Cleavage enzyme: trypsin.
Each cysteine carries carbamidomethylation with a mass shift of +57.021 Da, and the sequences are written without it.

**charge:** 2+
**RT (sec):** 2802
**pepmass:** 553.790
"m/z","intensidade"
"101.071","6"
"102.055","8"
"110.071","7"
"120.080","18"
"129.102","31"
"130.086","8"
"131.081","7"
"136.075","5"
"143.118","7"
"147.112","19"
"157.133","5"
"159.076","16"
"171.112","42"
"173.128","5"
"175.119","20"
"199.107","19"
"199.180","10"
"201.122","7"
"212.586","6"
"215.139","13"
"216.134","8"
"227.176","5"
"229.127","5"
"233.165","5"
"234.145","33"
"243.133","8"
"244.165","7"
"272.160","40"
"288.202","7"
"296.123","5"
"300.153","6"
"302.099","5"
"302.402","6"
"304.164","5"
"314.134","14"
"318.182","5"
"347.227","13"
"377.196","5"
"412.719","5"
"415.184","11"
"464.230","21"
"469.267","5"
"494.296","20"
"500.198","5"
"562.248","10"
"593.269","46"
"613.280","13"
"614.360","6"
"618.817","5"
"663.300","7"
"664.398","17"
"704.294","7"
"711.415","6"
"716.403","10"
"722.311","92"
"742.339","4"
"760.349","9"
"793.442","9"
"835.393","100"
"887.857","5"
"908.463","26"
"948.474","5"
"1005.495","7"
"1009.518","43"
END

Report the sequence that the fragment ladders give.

The neutral mass of the precursor (m/z 553.790, 2+) is 1105.565 Da.

From a start of water plus a proton (19.018), the y ions read from the C-terminal end:
y1 147.112: +128.094 = K
y2 234.145: +87.033 = S
y3 347.227: +113.082 = L/I
y4 494.296: +147.069 = F
y6 664.398: +170.102 = maybe A + V, or G + L/I; order not shown
y7 793.442: +129.044 = E
y8 908.463: +115.021 = D
y9 1009.518: +101.055 = T
Gap from the last y ion to MH+: 97.05 = P

b ladder (N-terminus first), start = proton (1.007):
b2 199.107: +198.100 = maybe P + T; order not shown
b3 314.134: +115.027 = D
b? 500.198: +186.064 = maybe W, or A + D, or E + G; order not shown
b? 613.280: +113.082 = L/I
b? 760.349: +147.069 = F
Last b -> MH+ - H2O (whole peptide): 328.21 = an unassigned stretch

From b 500.198, y 664.398 and the neutral mass: 57.02 = G

The matched peptide reads PTDEGIFISK and has a calculated mass of 1105.566 Da. Note that the steps do not separate L from I.

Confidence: firm, 99%
What each peak is:
immonium E: 102.055
immonium F: 120.080
y1-H2O: 129.102
y1-NH3: 130.086
y1: 147.112
a2: 171.112
b2: 199.107
y2-H2O: 216.134
y2: 234.145
b3-H2O: 296.123
EGI internal: 300.153
DEG internal: 302.099
b3: 314.134
GIF internal: 318.182
y3: 347.227
DEGI internal: 415.184
y4: 494.296
b5: 500.198
b6: 613.280
y6: 664.398
b7-H2O: 742.339
b7: 760.349
y7: 793.442
y8: 908.463
y9: 1009.518